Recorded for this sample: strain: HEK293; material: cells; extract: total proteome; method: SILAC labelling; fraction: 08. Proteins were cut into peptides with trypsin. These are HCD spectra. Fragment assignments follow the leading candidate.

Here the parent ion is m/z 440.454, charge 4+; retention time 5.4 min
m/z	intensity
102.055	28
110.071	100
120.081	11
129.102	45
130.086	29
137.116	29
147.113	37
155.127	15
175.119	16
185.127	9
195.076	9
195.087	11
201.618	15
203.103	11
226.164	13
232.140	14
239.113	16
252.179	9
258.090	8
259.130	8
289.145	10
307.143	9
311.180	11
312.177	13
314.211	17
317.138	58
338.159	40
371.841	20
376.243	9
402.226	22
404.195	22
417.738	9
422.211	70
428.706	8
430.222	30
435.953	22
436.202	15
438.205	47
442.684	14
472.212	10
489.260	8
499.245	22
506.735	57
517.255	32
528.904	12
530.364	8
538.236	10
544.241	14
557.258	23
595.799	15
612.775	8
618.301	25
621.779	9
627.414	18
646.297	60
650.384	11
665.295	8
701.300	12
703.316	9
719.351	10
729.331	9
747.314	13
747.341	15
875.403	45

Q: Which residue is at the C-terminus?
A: That is lysine (K).

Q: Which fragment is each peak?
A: 147.113 y1, 307.143 y2, 404.195 y3, 875.403 y7, 438.205 y7^2, 506.735 y8^2, 338.159 y8^3, 557.258 y9^2, 371.841 y9^3, 621.779 y10^2, 665.295 y11^2, 317.138 b2, 430.222 b3, 517.255 b4, 259.130 b4^2, 646.297 b5, 747.341 b6, 538.236 b13^3, 129.102 y1-H2O, 130.086 y1-NH3, 612.775 y10-H2O^2, 499.245 b4-H2O, 729.331 b6-H2O, 289.145 a2, 402.226 a3, 489.260 a4, 618.301 a5, 719.351 a6, 435.953 p-H2O^4, 436.202 p-NH3^4, 195.087 internal HG, 239.113 internal TH, 258.090 internal PC(cam), 472.212 internal GERE, 102.055 E immonium, 110.071 H immonium

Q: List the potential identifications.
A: RC(cam)LSETHGEREPC(cam)K
Estimated probability: 99%
Also possible: none